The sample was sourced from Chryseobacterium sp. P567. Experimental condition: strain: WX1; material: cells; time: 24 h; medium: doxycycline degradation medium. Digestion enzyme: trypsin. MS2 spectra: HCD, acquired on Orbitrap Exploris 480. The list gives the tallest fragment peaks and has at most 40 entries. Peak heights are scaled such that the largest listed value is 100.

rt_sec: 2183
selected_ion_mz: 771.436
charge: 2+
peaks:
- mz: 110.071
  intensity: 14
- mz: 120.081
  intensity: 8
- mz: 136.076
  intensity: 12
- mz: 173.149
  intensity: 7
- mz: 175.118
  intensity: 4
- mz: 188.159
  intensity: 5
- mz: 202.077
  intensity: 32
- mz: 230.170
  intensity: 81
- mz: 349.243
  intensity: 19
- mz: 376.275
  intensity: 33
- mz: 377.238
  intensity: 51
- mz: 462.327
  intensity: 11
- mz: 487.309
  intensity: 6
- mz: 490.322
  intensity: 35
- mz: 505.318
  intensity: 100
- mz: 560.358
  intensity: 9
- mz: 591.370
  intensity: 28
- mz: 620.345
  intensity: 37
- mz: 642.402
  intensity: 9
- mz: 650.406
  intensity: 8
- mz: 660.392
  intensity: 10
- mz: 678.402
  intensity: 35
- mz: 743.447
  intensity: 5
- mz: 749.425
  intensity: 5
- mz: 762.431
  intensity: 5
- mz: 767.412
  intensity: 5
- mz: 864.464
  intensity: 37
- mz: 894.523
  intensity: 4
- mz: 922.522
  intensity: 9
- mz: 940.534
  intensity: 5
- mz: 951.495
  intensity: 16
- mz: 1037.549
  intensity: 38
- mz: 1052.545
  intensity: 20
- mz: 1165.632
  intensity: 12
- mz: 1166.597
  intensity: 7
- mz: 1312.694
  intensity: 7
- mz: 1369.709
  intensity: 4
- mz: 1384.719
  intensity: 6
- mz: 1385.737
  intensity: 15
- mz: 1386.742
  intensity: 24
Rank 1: [TMT6plex]-FLTSLMDEK[TMT6plex] (probable, 85%)
PTMs: a TMT 6/10/11-plex tag on the N-terminus and a TMT 6/10/11-plex tag on K9; Intensity explained: 78%; Cleavages seen: 7 of 8; Neutral mass: 1540.857 Da
Ions assigned: imm F (120.081) | cleaved tag (230.170) | a1 (349.243) | y1 (376.275) | b1 (377.238) | a2 (462.327) | y2-H2O (487.309) | b2 (490.322) | y2 (505.318) | b3 (591.370) | y3 (620.345) | a4 (650.406) | b4-H2O (660.392) | b4 (678.402) | parent-H2O²⁺ (762.431) | y5 (864.464) | b6 (922.522) | y6 (951.495) | b7 (1037.549) | y7 (1052.545) | y8 (1165.632) | b8 (1166.597)